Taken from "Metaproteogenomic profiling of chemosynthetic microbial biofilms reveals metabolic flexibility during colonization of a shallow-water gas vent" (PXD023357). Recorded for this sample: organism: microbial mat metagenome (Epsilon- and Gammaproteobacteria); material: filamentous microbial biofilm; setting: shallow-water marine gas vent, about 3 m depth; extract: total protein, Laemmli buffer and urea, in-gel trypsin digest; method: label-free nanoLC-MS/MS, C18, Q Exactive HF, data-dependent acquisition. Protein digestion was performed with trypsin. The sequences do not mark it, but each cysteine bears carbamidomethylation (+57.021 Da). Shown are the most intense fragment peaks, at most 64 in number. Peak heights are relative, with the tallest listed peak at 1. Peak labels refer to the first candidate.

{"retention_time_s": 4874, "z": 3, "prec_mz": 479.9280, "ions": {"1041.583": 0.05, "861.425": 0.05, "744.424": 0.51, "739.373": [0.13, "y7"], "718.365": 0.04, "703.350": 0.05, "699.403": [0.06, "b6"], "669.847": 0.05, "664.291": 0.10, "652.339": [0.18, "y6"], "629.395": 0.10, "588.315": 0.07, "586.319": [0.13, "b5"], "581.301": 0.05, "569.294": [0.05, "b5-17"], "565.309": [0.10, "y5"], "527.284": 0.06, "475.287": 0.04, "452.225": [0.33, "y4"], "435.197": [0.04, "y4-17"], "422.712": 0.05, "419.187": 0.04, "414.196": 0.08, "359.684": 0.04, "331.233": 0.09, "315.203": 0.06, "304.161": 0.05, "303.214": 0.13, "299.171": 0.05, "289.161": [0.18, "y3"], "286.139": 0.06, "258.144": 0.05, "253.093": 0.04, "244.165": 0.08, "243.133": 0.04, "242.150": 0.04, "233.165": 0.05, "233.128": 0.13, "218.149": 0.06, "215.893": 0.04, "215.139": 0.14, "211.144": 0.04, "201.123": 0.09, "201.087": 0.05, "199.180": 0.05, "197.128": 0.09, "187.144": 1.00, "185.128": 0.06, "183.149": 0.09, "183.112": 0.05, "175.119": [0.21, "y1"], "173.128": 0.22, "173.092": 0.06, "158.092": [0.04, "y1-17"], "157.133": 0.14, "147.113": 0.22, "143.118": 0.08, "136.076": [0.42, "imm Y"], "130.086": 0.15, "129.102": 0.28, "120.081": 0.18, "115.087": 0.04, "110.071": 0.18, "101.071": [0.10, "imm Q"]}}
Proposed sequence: KLESQLSSLYGGR
Certainty: near certain, 99%
PTMs: none; Molecular formula: C62H104N18O21; Calculated monoisotopic mass: 1436.7623 Da; Precursor error: -0.1 ppm; Share of listed intensity explained: 26%; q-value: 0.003; Observed mass: 1436.762 Da; Residues whose order the peaks leave open: K1-Q5